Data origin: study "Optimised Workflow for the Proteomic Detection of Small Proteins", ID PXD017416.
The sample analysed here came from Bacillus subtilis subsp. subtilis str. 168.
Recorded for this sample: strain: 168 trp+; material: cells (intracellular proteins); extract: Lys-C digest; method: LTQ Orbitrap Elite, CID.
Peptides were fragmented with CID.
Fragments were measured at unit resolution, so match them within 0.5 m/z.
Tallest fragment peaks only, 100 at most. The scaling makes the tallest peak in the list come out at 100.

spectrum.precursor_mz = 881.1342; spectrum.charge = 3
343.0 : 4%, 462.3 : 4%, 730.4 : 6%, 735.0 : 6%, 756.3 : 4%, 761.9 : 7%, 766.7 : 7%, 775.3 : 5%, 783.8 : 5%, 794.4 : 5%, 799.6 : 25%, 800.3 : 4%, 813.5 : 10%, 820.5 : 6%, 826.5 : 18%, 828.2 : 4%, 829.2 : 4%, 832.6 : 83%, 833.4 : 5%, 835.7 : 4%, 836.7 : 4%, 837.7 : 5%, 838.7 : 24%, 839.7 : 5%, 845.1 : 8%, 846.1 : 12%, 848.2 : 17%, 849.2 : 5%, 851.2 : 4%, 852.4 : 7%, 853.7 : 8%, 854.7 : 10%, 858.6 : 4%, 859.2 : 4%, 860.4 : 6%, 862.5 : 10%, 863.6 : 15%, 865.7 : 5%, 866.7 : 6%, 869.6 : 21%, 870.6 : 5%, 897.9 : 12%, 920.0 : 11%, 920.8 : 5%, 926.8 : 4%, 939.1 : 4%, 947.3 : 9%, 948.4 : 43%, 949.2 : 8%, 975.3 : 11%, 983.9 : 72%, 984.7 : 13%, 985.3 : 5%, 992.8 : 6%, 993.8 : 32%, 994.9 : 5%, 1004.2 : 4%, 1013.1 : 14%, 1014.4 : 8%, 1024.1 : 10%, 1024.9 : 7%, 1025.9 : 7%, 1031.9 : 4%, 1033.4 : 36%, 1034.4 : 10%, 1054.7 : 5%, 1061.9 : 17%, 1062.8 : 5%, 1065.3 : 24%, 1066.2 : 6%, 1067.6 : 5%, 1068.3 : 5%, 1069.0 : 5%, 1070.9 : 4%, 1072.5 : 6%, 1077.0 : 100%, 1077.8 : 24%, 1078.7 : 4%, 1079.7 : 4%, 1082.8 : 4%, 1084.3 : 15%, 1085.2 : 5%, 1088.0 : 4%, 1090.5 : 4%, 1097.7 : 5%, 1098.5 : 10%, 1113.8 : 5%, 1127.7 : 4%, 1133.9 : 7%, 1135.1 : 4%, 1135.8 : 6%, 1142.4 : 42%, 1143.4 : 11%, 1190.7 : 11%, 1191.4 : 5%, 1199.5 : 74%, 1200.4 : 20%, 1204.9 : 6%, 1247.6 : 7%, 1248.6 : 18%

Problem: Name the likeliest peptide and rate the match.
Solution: FPNMSVATVYNNLRVFRESGLVK - 0.99

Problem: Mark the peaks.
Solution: {"b21+++": 799.6, "b22+++ or y22+++": 832.6, "y14++ or b8": 848.2, "y15++": 897.9, "y16++": 948.4, "y17++": 983.9, "y18-H2O++": 1024.1, "y18++": 1033.4, "y19++": 1077.0, "y20++ or b20++": 1142.4, "y10": 1190.7, "y21++": 1199.5, "b22++": 1248.6}